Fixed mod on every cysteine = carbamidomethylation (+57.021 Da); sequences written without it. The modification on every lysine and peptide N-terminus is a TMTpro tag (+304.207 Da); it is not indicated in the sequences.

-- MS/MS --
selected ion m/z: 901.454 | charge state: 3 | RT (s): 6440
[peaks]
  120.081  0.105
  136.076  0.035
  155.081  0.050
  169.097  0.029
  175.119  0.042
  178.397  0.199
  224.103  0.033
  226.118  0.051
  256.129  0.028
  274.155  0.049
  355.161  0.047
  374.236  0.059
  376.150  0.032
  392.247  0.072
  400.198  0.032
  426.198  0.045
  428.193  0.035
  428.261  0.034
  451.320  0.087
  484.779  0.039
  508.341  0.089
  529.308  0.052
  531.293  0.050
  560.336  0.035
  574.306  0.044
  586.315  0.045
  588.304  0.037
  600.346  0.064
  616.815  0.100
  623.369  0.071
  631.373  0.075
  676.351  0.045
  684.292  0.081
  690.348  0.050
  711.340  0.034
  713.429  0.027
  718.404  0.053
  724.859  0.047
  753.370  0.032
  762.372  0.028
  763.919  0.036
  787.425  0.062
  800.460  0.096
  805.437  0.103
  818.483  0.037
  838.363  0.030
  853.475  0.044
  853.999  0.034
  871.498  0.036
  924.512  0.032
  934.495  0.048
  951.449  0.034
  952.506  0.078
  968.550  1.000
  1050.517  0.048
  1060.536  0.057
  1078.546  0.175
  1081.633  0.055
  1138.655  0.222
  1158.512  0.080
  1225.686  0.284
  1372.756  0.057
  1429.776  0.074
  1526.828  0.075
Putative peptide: SPAASSFGS(ph)PGFSGLPASLATGPVR (99%)
Mods: phosphorylation on S9
Chemical formula: C111[13C]7H186N29[15N]2O39P
Matched intensity: 65%
Bond coverage: 20 of 24
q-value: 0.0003
Protein: Nucleoporin NUP42 (NUP42, O15504)
Residues: 305-329
Organism: Homo sapiens
Observed mass: 2701.340 Da
Order taken from the database: P2-A3, G8-S9, G22-V24
Ions assigned:
| m/z | ion |
|---|---|
| 968.550 | y10 |
| 1225.686 | y13 |
| 1138.655 | y12 |
| 1078.546 | b9-H3PO4 |
| 120.081 | immonium F |
| 805.437 | b6 |
| 800.460 | y8 |
| 1158.512 | b9-H2O |
| 952.506 | b7 |
| 1526.828 | y16 |
| 631.373 | b4 |
| 1429.776 | y15 |
| 392.247 | b1 |
| 600.346 | y6 |
| 787.425 | b6-H2O |
| 1372.756 | y14 |
| 1081.633 | y11 |
| 718.404 | b5 |
| 529.308 | y5 |
| 155.081 | int(PG) |
| 934.495 | b7-H2O |
| 175.119 | y1 |
| 484.779 | y10++ |
| 871.498 | y9 |
| 763.919 | y16++ |
| 560.336 | b3 |
| 428.261 | y4 |
| 924.512 | a7 |
| 169.097 | int(PA) |
| 256.129 | int(PAS) |
| 713.429 | y7 |

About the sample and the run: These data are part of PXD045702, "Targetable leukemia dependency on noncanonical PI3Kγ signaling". Material from Homo sapiens was analysed. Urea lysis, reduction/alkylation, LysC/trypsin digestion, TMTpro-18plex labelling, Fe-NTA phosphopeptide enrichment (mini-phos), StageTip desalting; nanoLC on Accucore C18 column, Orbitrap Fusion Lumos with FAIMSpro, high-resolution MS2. Conditions of this sample: extract: phosphopeptide enrichment (Fe-NTA). The proteins underwent trypsin digestion. Which instrument and fragmentation? Orbitrap Fusion Lumos and HCD.